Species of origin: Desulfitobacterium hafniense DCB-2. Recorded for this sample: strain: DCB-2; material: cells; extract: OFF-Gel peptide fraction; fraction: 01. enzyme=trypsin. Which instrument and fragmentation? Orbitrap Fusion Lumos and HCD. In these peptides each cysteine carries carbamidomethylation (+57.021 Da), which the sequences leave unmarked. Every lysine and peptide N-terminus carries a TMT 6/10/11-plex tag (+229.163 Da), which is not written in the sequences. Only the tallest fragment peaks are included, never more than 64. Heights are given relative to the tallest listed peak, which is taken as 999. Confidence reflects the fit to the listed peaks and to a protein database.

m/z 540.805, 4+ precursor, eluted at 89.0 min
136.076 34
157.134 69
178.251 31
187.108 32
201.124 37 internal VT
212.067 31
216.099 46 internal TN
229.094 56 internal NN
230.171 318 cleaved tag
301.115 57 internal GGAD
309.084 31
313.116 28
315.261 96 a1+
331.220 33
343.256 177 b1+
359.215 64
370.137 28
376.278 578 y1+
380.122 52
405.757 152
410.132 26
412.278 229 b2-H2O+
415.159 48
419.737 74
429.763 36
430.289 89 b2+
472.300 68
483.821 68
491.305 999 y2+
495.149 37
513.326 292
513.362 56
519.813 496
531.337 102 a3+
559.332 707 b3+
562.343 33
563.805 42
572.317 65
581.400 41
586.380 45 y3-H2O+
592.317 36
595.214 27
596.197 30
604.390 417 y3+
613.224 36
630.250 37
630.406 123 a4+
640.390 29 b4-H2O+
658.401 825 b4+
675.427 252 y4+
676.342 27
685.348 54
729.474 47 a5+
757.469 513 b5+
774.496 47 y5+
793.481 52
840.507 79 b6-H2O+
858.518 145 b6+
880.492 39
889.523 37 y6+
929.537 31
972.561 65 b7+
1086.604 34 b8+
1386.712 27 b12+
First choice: LSEVVTNNGGADVAIDK (confidence 99%)
Formula: C87[13C]8H160N22[15N]2O32; Cleavages seen: 14 of 16; Source protein: Small ribosomal subunit protein bS6 (rpsF, B8G0J4); Taxon: Desulfitobacterium hafniense; Stretches of unproven order: G9-A11